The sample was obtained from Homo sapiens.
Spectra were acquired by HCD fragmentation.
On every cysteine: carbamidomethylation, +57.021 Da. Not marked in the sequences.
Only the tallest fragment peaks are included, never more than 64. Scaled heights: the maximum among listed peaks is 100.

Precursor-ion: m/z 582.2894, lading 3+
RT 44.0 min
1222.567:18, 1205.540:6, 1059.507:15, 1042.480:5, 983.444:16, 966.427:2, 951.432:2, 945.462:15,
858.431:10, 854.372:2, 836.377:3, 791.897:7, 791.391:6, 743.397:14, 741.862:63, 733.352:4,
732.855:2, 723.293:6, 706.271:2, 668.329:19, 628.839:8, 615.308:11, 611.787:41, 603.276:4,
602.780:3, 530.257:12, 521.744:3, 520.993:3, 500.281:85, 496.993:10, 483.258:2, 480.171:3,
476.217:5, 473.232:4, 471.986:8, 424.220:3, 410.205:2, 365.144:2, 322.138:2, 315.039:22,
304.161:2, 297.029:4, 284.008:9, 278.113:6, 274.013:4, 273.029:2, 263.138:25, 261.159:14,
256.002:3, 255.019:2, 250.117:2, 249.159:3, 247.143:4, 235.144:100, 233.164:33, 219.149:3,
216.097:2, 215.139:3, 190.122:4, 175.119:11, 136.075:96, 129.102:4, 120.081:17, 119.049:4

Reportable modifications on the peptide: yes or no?
No, there is none to report.

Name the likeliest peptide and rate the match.
YVFIYNSDKDPVER
Chance of being right: 0.99

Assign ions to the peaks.
y1 (175.119) | y2 (304.161) | y4 (500.281) | y5 (615.308) | y6 (743.397) | y7 (858.431) | y8 (945.462) | y8^2+ (473.232) | y9 (1059.507) | y9^2+ (530.257) | y10 (1222.567) | y10^2+ (611.787) | y11^2+ (668.329) | y12^2+ (741.862) | y13^2+ (791.391) | b2 (263.138) | b3 (410.205) | y4-NH3 (483.258) | y9-NH3 (1042.480) | y9-NH3^2+ (521.744) | y10-NH3 (1205.540) | y10-H2O^2+ (602.780) | y10-NH3^2+ (603.276) | y12-H2O^2+ (732.855) | y12-NH3^2+ (733.352) | a2 (235.144) | int(VF-CO) (219.149) | int(FI-CO) (233.164) | int(VF) (247.143) | int(YN-CO) (250.117) | int(FI) (261.159) | int(YN) (278.113) | int(YNS) (365.144) | int(FIY) (424.220) | int(YNSD) (480.171) | immonium F (120.081) | immonium Y (136.075) | y13^2+ iso1 (791.897)

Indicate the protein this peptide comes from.
Kinesin-like protein KIF1B (KIF1B, O60333), residues 1729 to 1742.